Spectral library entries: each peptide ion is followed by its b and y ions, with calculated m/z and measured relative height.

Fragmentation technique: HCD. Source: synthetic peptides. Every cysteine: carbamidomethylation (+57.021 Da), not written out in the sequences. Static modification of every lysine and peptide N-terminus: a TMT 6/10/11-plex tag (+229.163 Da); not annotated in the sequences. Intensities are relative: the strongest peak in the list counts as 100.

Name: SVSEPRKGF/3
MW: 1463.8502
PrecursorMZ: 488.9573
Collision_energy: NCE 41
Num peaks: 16
166.086 4 y1
223.108 2 y2
317.202 21 b1
368.737 2 y4++
416.271 29 b2
417.263 100 y5++
443.253 3 b6++
503.303 46 b3
525.301 4 y7++
574.835 3 y8++
580.366 22 y3
632.345 50 b4
729.398 1 b5
833.519 3 y5
885.499 3 b6
1049.594 1 y7

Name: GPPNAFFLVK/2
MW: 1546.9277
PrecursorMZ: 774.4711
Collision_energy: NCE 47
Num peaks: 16
287.192 100 b1
376.276 62 y1
384.244 26 b2
475.344 40 y2
588.428 20 y3
595.340 48 b4
666.377 42 b5
735.497 15 y4
813.446 29 b6
882.565 6 y5
953.602 4 y6
960.514 14 b7
1067.645 2 y7
1073.598 5 b8
1164.698 2 y8
1261.751 2 y9

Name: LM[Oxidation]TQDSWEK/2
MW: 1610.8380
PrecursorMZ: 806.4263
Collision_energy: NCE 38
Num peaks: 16
343.254 90 b1
376.276 100 y1
490.290 13 b2
505.318 42 y2
591.337 5 b3
691.398 24 y3
719.396 3 b4
778.430 78 y4
834.423 11 b5
893.457 18 y5
921.455 3 b6
1021.515 22 y6
1107.534 2 b7
1122.563 15 y7
1236.577 3 b8
1269.598 1 y8

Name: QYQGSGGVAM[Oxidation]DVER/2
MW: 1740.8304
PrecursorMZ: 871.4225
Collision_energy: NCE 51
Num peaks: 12
175.119 100 y1
304.162 10 y2
358.229 84 b1
403.230 43 y3
518.257 8 y4
521.292 28 b2
649.351 15 b3
706.372 10 b4
793.404 6 b5
850.426 10 b6
907.447 20 b7
1006.516 2 b8

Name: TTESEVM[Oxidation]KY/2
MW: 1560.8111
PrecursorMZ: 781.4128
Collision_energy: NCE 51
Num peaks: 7
331.218 92 b1
432.266 53 b2
539.339 25 y2
561.308 100 b3
648.340 73 b4
777.383 64 b5
876.451 7 b6

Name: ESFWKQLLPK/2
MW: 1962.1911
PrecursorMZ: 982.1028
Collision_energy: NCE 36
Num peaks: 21
359.213 8 b1
376.276 16 y1
446.245 4 b2
473.328 100 y2
568.829 3 b5++
586.413 16 y3
592.910 5 y6++
593.313 9 b3
632.858 15 b6++
685.950 6 y7++
689.400 24 b7++
699.497 6 y4
745.942 26 b8++
779.393 6 b4
803.000 9 y9++
827.555 6 y5
1136.651 13 b5
1184.813 4 y6
1264.709 28 b6
1377.793 27 b7
1490.877 27 b8

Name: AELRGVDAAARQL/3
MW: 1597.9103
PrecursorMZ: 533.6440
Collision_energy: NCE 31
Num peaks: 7
350.221 17 b4++
430.250 42 b2
485.780 100 b7++
556.817 17 b9++
585.341 67 y11++
592.335 8 b10++
629.373 50 y6